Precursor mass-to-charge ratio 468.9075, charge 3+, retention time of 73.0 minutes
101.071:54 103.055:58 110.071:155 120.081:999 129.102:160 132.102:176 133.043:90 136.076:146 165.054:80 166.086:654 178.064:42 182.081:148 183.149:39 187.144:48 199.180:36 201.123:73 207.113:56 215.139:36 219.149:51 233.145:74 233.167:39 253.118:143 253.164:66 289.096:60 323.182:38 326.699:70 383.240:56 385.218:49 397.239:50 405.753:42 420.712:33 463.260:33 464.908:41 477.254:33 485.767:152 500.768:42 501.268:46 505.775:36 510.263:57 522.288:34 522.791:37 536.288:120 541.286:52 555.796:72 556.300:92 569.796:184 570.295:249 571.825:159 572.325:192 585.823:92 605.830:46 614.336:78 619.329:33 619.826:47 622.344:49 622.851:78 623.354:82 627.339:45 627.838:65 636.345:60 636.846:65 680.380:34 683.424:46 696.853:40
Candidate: HGKPIFIC(cam)QASF (prob. 99%)
Modified residues: carbamidomethylation on C8; Theoretical neutral mass: 1403.7020 Da; Protein match: Acyl-coenzyme A thioesterase 8 (ACOT8, O14734); Protein positions: 117-128; Taxon: Homo sapiens; Specificity: one end was not made by the enzyme; Stretches of unproven order: H1-K3, P4-F6
Fragment ions: y1 at 166.086, y2 at 253.118, b3 at 323.182, b6 at 680.380, b7^2 at 397.239, b8^2 at 477.254, b9^2 at 541.286, Q immonium at 101.071, H immonium at 110.071, F immonium at 120.081, C(cam) immonium at 133.043

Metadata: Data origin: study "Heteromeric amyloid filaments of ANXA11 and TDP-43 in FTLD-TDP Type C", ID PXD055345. Sample source (organism): Homo sapiens. Recorded for this sample: material: prefrontal cortex, sarkosyl-insoluble filament extract; clinical group: FTLD-TDP type C; extract: sarkosyl-insoluble, chymotrypsin digest; fraction: 2. The enzyme used for digestion was chymotrypsin. The instrument was Q Exactive Plus, and the fragmentation method was HCD.